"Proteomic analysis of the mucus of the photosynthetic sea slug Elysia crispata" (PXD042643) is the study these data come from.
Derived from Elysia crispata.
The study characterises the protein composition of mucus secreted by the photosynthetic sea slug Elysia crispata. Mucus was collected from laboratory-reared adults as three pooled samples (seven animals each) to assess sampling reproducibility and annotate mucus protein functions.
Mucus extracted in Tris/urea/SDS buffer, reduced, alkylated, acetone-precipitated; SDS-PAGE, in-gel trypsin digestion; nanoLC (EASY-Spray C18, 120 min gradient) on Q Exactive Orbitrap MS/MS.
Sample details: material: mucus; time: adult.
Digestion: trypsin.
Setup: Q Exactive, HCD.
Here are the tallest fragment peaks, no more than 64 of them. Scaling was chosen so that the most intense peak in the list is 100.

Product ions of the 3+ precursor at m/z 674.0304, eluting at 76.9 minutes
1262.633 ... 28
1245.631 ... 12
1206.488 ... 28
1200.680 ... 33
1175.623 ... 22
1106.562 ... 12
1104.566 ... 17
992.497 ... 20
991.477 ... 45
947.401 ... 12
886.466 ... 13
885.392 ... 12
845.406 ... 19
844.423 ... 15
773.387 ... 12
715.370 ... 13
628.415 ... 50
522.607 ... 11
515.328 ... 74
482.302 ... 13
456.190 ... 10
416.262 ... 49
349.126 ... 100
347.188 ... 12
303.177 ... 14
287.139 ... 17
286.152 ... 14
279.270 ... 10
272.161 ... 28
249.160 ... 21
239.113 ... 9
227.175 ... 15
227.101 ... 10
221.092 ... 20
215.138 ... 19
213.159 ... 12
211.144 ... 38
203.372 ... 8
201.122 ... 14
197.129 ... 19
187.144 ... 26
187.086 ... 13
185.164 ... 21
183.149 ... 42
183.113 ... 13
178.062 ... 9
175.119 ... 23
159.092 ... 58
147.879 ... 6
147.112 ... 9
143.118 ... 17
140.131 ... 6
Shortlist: {"YGITPLLSAIFEGHTSSVK": "highly likely"}
Elemental formula: C93H146N22O28; Theoretical neutral mass: 2019.0677 Da; Mass error: +0.8 ppm; Species: Elysia crispata; Neutral mass: 2019.069 Da
Annotation: 147.112 = y(1) | 715.370 = y(7) | 844.423 = y(8) | 991.477 = y(9) | 1104.566 = y(10) | 1175.623 = y(11) | 1262.633 = y(12) | 221.092 = b(2) | 1245.631 = y(12)-NH3